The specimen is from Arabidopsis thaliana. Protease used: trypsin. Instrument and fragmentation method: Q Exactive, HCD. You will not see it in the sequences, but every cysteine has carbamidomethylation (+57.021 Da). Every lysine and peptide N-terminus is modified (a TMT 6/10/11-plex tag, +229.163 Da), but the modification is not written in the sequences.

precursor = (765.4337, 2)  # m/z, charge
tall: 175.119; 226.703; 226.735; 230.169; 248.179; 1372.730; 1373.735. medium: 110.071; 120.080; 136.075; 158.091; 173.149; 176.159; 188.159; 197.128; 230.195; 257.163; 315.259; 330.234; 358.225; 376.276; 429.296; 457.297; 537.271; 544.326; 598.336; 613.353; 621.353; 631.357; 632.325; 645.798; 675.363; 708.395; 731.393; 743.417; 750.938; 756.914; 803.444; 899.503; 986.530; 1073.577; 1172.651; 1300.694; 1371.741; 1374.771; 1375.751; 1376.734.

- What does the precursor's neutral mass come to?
  (m/z − 1.00728) × 2 = 1528.853 Da.

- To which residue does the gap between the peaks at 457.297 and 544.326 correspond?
  That is a gap of 87.029, so it matches serine (S) (residue mass 87.032).

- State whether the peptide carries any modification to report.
  Modifications to report: none.

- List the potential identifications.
  QVSSPWTQIVR (99%)

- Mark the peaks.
  y(1) (175.119), y(7) (899.503), y(8) (986.530), y(9) (1073.577), y(9)^2+ (537.271), y(10) (1172.651), b(1) (358.225), b(2) (457.297), b(3) (544.326), b(4) (631.357), y(1)-NH3 (158.091), y(2)-NH3 (257.163), b(4)-H2O (613.353), a(1) (330.234), a(2) (429.296), parent-NH3^2+ (756.914), cleaved tag (230.169)

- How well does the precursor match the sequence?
  The m/z calculates to 765.4355, so the error is -2.4 ppm.

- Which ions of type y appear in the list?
  y1, y7, y8, y9 and y10.